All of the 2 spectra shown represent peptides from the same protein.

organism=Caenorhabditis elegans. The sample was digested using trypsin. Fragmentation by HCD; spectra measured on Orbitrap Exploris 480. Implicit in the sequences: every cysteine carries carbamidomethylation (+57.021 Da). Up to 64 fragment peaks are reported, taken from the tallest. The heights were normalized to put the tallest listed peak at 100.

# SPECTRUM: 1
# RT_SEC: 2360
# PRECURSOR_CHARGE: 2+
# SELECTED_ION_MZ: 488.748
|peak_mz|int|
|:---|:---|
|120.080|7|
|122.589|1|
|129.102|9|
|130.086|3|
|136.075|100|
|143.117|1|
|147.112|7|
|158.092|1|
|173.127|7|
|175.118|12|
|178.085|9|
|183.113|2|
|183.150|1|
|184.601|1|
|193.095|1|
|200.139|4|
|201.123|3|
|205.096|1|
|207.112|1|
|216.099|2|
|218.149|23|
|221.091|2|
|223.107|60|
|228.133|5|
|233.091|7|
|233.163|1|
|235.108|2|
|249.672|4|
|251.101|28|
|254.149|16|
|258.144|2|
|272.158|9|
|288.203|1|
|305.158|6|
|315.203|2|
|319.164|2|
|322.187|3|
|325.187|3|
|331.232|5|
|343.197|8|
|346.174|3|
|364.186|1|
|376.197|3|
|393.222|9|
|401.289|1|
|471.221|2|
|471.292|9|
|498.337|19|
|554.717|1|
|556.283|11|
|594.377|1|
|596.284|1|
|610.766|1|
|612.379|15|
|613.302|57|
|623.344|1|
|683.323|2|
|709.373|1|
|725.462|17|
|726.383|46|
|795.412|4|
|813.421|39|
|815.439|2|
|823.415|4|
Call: YSLGYAFR
Est. probability: 0.99
Annotation: immonium F at 120.080, immonium Y at 136.075, y1-NH3 at 158.092, internal SL-CO at 173.127, y1 at 175.118, internal SL-H2O at 183.113, internal GY-CO at 193.095, internal SL at 201.123, internal YA-CO at 207.112, internal GY at 221.091, a2 at 223.107, b2-H2O at 233.091, internal YA at 235.108, b2 at 251.101, internal SLG at 258.144, y2-NH3 at 305.158, y2 at 322.187, b3-H2O at 346.174, b3 at 364.186, y3-NH3 at 376.197, y3 at 393.222, y4 at 556.283, y5-NH3 at 596.284, y5 at 613.302, y6-NH3 at 709.373, y6 at 726.383, y7-H2O at 795.412, y7 at 813.421

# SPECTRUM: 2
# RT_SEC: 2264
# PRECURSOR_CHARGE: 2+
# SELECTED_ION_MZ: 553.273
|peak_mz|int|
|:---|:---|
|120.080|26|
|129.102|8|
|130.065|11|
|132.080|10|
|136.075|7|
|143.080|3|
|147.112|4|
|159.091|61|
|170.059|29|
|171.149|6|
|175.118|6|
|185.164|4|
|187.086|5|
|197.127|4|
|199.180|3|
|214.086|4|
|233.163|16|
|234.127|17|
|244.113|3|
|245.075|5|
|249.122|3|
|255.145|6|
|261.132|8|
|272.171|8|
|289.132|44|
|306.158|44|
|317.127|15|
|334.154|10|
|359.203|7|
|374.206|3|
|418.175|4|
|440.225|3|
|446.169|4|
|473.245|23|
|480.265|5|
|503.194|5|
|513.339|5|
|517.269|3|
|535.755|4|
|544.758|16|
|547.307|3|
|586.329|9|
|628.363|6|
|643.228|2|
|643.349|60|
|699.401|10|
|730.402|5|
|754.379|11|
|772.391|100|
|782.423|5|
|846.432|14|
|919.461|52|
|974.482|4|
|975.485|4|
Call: WFEGINSPR
Est. probability: 0.99
Annotation: immonium F at 120.080, immonium W at 159.091, y1 at 175.118, y2-NH3 at 255.145, y2 at 272.171, a2 at 306.158, b2 at 334.154, y3 at 359.203, y4 at 473.245, prec-NH3^2 at 544.758, y5 at 586.329, y6 at 643.349, y7-H2O at 754.379, y7 at 772.391, y8 at 919.461

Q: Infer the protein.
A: LiPocalin-Related protein (lpr-3, G5EEA2).

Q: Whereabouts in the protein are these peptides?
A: WFEGINSPR (404-412), YSLGYAFR (452-459).

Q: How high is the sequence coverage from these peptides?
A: Coverage 3% (17/569 residues).